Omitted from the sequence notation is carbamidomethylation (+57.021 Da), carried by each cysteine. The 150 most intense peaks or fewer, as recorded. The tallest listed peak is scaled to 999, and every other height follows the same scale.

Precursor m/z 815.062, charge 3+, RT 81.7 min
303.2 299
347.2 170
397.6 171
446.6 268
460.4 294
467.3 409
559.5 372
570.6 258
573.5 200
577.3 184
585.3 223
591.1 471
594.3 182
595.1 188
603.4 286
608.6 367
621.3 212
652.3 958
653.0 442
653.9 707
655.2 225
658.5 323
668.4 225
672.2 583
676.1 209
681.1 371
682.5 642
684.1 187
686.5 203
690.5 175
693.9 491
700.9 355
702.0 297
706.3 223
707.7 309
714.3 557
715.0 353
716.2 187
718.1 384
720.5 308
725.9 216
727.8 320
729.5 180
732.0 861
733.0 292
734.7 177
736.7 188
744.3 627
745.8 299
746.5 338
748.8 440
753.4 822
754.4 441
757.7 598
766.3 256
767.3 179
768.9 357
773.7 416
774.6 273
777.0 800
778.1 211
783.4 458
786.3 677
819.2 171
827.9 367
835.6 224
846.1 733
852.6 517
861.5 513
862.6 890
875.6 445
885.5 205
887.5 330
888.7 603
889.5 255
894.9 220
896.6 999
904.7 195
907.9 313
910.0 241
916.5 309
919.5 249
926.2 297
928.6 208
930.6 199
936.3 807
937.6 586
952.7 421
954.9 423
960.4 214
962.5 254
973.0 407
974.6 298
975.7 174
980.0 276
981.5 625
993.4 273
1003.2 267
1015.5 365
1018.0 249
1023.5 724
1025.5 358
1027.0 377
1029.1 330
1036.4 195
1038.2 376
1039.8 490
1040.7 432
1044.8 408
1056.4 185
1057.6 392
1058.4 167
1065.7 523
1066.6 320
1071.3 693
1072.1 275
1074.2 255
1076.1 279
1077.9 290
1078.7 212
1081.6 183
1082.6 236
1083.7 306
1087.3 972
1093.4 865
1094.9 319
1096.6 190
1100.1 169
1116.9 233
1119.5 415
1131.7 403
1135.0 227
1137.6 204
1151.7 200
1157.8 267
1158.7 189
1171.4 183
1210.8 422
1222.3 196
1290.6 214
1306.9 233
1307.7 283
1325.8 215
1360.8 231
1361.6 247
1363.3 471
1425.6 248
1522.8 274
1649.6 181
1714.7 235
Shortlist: {"QGPVNLLS[Formyl]DPEQGVEVTGQYER": "30%", "[Formyl]-QGPVNLLSDPEQGVEVTGQYER": "10%"}
Too few site-determining ions to place the modification firmly.
Peak assignments (top candidate):
mz,ion
896.6,b17²⁺
652.3,y5
732.0,b14²⁺
753.4,y6
846.1,b16²⁺
653.9,b12²⁺
682.5,b13²⁺
981.5,y8
852.6,y7
861.5,y15²⁺
754.4,y6 M+1
952.7,b9
467.3,y3
746.5,y13²⁺
974.6,y17²⁺
1135.0,b21²⁺
1137.6,y10
595.1,y4
577.3,y4-H2O

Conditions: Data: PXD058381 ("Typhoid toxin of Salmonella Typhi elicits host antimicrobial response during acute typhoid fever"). The sample under study is from Homo sapiens. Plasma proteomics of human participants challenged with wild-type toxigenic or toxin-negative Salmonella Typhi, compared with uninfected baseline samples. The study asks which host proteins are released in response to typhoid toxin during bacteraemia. Experimental condition: material: blood plasma, immunodepleted of 14 abundant proteins. The proteins were cleaved with trypsin. The mass spectrometer used was LTQ Orbitrap Elite, with CID as the fragmentation method. Fragment tolerance: 0.5 m/z.